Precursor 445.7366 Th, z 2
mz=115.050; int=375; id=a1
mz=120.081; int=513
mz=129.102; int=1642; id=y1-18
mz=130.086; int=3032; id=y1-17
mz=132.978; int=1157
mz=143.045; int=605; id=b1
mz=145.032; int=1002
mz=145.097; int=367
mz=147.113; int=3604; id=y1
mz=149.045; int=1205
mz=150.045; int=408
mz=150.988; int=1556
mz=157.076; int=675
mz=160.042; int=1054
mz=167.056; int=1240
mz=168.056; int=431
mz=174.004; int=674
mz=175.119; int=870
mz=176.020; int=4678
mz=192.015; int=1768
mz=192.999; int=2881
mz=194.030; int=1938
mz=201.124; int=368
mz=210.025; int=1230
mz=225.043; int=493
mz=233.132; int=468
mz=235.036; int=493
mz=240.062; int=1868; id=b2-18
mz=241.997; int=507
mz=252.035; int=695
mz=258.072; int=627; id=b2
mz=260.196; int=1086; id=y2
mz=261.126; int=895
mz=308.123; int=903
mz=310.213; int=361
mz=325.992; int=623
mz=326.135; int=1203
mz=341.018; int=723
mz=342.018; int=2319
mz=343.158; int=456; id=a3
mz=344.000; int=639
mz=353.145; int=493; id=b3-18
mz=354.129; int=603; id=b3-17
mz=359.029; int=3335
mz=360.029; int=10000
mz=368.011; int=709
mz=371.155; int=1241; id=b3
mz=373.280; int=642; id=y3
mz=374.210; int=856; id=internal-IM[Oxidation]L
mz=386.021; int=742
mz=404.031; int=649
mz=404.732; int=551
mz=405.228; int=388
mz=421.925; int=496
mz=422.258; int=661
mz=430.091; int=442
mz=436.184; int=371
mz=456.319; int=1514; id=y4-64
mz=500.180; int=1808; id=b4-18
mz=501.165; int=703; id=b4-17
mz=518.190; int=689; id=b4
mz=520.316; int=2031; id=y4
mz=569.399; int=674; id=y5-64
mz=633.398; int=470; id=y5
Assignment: [Formyl]-NDIM[Oxidation]LIK, moderate; else [Formyl]-NDIM[Oxidation]LLK, very weak

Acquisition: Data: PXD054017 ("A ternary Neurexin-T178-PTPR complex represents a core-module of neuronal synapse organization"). The study's record names Mus musculus and Rattus norvegicus. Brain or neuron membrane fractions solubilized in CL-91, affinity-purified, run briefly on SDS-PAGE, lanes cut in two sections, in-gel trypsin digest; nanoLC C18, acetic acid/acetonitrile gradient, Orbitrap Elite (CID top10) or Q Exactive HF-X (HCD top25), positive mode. Sample details: genotype: T178B knockdown (shRNA); treatment: affinity purification with anti-PTPRS; method: Q Exactive HF-X, HCD top25. Protease: trypsin.